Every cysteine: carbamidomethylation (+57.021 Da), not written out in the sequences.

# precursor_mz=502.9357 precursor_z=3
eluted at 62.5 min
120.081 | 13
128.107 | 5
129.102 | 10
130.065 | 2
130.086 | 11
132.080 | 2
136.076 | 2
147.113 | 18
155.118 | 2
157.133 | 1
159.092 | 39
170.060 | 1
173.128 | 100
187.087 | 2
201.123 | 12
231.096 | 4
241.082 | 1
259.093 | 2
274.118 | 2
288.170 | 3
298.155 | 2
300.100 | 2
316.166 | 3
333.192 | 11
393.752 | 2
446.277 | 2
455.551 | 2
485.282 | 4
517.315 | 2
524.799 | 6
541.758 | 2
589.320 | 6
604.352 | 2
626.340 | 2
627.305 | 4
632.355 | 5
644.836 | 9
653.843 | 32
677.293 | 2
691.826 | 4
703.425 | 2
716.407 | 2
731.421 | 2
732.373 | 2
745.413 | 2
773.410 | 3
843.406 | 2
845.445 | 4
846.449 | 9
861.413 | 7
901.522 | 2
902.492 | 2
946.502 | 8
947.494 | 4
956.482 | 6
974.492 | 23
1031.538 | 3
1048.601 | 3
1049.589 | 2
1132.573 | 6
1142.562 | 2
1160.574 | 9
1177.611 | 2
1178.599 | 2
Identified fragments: y1 +K at 147.113, y2 +W at 333.192, y3 +L at 446.277, y4 +A at 517.315, y6^2+ +RL at 393.752, y7 +D at 901.522, y8 +F at 1048.601, y8^2+ at 524.799, y9^2+ +E at 589.320, y10^2+ +E at 653.843, b2 +SI at 201.123, y1-H2O at 129.102, y1-NH3 at 130.086, y2-NH3 at 316.166, y10-H2O^2+ at 644.836, a2 at 173.128, internal EE-CO at 231.096, internal EE-H2O at 241.082, internal EE at 259.093, immonium F at 120.081, immonium W at 159.092
Peptide call: SIEEFDRLALWK, 99%
Modified residues: none | Formula: C70H107N17O20 | Theoretical neutral mass: 1505.7878 Da | Mass error: -1.7 ppm | Bonds covered: 9 of 11 | Precursor neutral mass: 1505.785 Da | Cleavage: one end was not made by the enzyme | Order not shown by the fragments: S1-I2, R7-L8

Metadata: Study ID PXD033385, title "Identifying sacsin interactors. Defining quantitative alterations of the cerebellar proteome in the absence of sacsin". The study's record names Homo sapiens and Mus musculus. The sample: strain: C57BL/6; material: cerebellum; genotype: Sacs knockout; extract: whole tissue lysate (8 M urea); method: Orbitrap Exploris 480. The digesting enzyme was trypsin. Fragmentation was done with HCD.